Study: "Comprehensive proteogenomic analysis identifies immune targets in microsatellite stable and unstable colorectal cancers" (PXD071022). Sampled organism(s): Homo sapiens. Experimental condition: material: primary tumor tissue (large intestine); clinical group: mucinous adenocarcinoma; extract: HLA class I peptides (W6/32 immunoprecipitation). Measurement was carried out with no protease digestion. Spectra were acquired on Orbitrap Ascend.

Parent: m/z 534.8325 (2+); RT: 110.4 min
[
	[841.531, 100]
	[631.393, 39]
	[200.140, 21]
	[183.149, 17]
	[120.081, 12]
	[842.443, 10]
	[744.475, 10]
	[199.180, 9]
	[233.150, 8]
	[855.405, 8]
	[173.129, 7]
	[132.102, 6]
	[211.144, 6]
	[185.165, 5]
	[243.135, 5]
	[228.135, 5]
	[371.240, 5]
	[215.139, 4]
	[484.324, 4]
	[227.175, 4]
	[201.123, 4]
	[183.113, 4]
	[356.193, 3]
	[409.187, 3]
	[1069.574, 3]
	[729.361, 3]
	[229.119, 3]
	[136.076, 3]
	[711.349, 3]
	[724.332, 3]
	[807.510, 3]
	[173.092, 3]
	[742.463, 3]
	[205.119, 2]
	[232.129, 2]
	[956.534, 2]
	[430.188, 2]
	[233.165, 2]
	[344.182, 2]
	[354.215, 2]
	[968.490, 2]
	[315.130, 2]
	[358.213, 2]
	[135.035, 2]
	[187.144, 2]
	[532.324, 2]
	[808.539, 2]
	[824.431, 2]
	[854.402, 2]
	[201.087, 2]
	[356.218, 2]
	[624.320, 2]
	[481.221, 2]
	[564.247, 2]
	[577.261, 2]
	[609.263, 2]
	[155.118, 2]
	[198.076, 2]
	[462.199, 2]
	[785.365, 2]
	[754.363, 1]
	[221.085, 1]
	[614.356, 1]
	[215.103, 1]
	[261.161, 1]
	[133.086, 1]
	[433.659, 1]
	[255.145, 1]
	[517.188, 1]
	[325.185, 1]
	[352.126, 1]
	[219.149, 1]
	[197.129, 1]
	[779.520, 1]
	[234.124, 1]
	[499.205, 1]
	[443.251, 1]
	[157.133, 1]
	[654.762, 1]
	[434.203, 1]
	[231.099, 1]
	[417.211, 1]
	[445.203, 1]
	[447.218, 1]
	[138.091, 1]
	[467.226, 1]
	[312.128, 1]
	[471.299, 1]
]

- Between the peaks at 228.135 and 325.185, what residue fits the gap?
  A difference of 97.050 is observed; it matches proline (P), residue mass 97.053.

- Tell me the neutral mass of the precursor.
  The value is 1067.650 Da, the product of (m/z − 1.00728) and 2.

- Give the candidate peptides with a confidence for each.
  NLPIFLPRV [0.98]

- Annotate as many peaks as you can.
  371.240 y3
484.324 y4
631.393 y5
744.475 y6
841.531 y7
228.135 b2
325.185 b3
354.215 y3-17
200.140 a2
183.149 int(LP-28)
211.144 int(LP)
233.165 int(IF-28)
261.161 int(IF)
358.213 int(PIF)
471.299 int(LPIF)
120.081 immonium F

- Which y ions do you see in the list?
  y3, y4, y5, y6 and y7.